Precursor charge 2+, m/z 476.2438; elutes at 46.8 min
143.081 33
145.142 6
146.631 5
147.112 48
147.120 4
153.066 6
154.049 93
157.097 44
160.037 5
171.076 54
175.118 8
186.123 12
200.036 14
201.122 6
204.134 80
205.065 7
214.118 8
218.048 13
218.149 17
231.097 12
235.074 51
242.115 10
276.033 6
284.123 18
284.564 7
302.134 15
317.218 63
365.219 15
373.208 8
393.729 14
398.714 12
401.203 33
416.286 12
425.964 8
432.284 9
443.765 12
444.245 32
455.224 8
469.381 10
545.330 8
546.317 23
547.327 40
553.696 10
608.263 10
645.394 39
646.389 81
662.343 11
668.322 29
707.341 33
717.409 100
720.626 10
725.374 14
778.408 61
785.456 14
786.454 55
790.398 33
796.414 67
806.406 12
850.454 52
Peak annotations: 147.112 = y1+ +K; 204.134 = y2+ +G; 317.218 = y3+ +I; 416.286 = y4+ +V; 545.330 = y5+ +E; 717.409 = y7+ +AT; 235.074 = b2+ +SM(+15.99); 186.123 = y2-H2O+; 171.076 = b2-CH4SO+; 242.115 = b3-CH4SO+; 444.245 = precursor-CH4SO++; 284.123 = int ATE-H2O; 302.134 = int ATE; 401.203 = int ATEV
Leading candidate: SM(+15.99)ATEVIGK (99%)
Mods: oxidation on M2 | Formula: C39H70N10O15S | Theoretical neutral mass: 950.4743 Da | Backbone bonds with an ion: 6 of 8 | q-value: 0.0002 | Protein match: Chemotaxis protein (B9G79_03905, A0A1Z3N5K8) | Location: 474-482 | Taxon: Bdellovibrio bacteriovorus | Neutral mass: 950.473 Da

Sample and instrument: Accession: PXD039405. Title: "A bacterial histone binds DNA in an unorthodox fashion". The digest was prepared with trypsin. The technique used to fragment the peptides was HCD.